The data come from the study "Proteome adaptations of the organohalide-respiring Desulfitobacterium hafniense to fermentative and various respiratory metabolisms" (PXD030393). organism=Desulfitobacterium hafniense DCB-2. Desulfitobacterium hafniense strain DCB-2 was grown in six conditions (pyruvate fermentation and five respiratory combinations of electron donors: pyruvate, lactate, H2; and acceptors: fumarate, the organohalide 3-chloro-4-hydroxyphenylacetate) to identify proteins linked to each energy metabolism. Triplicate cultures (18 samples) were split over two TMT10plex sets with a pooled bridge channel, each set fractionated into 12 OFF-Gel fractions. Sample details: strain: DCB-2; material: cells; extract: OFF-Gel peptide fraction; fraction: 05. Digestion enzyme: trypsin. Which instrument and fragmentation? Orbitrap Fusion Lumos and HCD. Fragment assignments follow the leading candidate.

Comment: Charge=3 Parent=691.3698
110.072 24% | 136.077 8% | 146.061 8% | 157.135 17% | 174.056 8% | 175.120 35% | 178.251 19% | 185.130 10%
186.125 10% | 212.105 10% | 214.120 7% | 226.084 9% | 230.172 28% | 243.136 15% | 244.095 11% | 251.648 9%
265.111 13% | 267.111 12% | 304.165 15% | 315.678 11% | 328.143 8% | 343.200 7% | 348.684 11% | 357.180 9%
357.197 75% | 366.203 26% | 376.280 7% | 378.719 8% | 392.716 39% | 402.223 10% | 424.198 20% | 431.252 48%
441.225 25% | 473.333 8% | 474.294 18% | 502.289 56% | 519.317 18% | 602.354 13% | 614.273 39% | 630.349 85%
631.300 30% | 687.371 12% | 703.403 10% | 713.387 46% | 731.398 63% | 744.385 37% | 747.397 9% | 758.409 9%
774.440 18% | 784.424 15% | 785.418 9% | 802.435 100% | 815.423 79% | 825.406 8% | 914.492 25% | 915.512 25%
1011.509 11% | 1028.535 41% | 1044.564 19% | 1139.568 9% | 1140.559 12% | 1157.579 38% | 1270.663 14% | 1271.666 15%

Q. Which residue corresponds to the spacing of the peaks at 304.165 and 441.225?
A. It works out to 137.060, which fits histidine (H) (residue mass 137.059).

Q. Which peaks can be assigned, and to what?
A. 110.072 is imm H; 157.135 is int. AL-CO; 175.120 is y_1; 185.130 is int. AL; 186.125 is int. NV-CO; 214.120 is int. NV; 226.084 is int. EN-H2O; 230.172 is cleaved tag; 243.136 is int. LE; 244.095 is int. EN; 267.111 is int. HE; 304.165 is y_2; 328.143 is int. W(kyn)H; 357.180 is int. LEN; 424.198 is y_3-NH3; 431.252 is b_2; 441.225 is y_3; 474.294 is a_3; 502.289 is b_3; 602.354 is a_4; 614.273 is y_4-NH3; 630.349 is b_4; 631.300 is y_4; 703.403 is a_5; 713.387 is b_5-H2O; 731.398 is b_5; 744.385 is y_5; 774.440 is a_6; 784.424 is b_6-H2O; 802.435 is b_6; 815.423 is y_6; 914.492 is y_7; 915.512 is b_7; 1011.509 is y_8-NH3; 1028.535 is y_8; 1044.564 is b_8; 1139.568 is y_9-H2O; 1140.559 is y_9-NH3; 1157.579 is y_9; 1270.663 is y_10; 1271.666 is y_10 13C

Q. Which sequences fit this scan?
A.
  (tmt)-SNAQTALENVALW(kyn)HER, 90%

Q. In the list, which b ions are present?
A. b2, b3, b4, b5, b6, b7 and b8.

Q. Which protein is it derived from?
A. Adenylosuccinate lyase (Dhaf_1473, B8FP00), residues 286 to 301.

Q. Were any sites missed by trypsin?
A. No site was missed.

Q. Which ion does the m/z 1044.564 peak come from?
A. The ion observed at m/z 1044.564 is b_8. It represents the first 8 residues (SNAQTALE), charge 1+.